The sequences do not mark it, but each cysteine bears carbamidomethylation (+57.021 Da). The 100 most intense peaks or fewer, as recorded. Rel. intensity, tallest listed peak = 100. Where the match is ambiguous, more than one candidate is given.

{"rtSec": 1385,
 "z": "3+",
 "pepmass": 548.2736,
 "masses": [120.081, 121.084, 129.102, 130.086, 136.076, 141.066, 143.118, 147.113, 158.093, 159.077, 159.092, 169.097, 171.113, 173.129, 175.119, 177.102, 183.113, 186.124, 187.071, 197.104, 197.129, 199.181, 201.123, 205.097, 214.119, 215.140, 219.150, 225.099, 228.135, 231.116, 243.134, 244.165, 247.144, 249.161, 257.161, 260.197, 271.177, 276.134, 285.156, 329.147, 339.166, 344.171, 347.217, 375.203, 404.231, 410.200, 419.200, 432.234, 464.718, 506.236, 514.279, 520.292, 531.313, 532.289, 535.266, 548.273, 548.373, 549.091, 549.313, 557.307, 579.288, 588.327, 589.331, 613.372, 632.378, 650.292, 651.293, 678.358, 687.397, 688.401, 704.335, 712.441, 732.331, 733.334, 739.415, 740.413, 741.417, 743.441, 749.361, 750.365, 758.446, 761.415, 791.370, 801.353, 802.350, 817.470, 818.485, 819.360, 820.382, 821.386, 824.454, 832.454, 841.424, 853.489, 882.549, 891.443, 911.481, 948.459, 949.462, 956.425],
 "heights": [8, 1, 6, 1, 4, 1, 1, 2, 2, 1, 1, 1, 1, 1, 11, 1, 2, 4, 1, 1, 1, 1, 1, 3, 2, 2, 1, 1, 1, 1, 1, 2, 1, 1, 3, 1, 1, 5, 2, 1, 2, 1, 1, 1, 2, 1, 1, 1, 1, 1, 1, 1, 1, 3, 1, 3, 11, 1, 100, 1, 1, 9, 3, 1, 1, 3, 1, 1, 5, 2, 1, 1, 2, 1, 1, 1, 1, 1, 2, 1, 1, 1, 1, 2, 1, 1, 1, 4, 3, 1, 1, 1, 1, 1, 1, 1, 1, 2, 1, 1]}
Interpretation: RFDSPESHVGVAWR
Reliability: 99%
PTMs: none
Mass error: -1.3 ppm
Bond coverage: 9 of 13
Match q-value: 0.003
Neutral mass: 1641.799 Da
Peptide ends: one end was not made by the enzyme
Annotated peaks: y1 at 175.119; y3 at 432.234; y4 at 531.313; y5 at 588.327; y6 at 687.397; y7 at 824.454; y8 at 911.481; b3 at 419.200; b4 at 506.236; b6 at 732.331; b7 at 819.360; b8 at 956.425; y1-NH3 at 158.093; y2-NH3 at 344.171; y4-NH3 at 514.279; b7-H2O at 801.353; a6 at 704.335; a7 at 791.370; precursor+++ at 548.273; int(GVA) at 228.135; imm(F) at 120.081; imm(W) at 159.092; imm(F) iso1 at 121.084; y5 iso1 at 589.331; y6 iso1 at 688.401; b6 iso1 at 733.334; b7-H2O iso1 at 802.350

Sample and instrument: Digestion was done with trypsin. MS/MS on Q Exactive HF, fragmentation by HCD.